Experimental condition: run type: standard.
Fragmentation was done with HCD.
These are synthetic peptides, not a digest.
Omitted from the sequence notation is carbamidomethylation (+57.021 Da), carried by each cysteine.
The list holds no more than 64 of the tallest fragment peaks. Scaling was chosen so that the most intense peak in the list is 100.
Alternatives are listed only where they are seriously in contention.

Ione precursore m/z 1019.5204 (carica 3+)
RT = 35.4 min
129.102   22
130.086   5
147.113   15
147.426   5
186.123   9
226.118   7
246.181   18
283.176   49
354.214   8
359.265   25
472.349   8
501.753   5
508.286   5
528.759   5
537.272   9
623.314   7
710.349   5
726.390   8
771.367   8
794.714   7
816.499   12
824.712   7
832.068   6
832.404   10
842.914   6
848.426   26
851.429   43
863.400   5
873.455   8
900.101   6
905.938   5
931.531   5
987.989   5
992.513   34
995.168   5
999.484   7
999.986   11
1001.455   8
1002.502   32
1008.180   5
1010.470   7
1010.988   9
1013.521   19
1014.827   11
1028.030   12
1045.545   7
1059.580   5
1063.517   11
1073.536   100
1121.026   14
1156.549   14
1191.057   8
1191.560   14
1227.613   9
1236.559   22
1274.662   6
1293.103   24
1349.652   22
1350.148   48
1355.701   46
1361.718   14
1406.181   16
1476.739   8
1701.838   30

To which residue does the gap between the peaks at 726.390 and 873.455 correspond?
The residue matching the gap of 147.065 is phenylalanine (F), residue mass 147.068.

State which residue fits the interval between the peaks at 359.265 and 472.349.
Observed difference: 113.084. Matching residue: leucine or isoleucine (L/I). Residue mass: 113.084.

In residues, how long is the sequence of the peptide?
The peptide has 27 residues.

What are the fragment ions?
mz,ion
1073.536,b9
283.176,int PGK
1350.148,b24²⁺ isotope
1355.701,b12
851.429,y15²⁺
992.513,y18²⁺
1002.502,b8
1701.838,y15
848.426,b15²⁺
359.265,y3
1293.103,b23²⁺
1236.559,b22²⁺
1349.652,b24²⁺
129.102,y1-H2O
1013.521,p-H2O³⁺
246.181,y2
1406.181,b25²⁺
147.113,y1
1361.718,y12
1156.549,b21²⁺
1121.026,b20²⁺
1028.030,y19²⁺
816.499,y7
1063.517,b19²⁺
999.986,b18²⁺ isotope
186.123,a2
1227.613,b11
537.272,b9²⁺
354.214,int KPQ
472.349,y4
726.390,b6
1476.739,y13
873.455,b7
623.314,int PGKPQD
226.118,int PQ
1045.545,a9
999.484,b18²⁺
842.914,y15-NH3²⁺
931.531,y8
1059.580,y9
508.286,int PGKPQ
528.759,b9-NH3²⁺
130.086,y1-NH3
501.753,b8²⁺

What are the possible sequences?
NVVRQEFEAPGKPQDSSQQDACLILVK (near certain, 99%)

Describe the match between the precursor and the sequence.
Calculated m/z: 1019.5205; error: -0.1 ppm.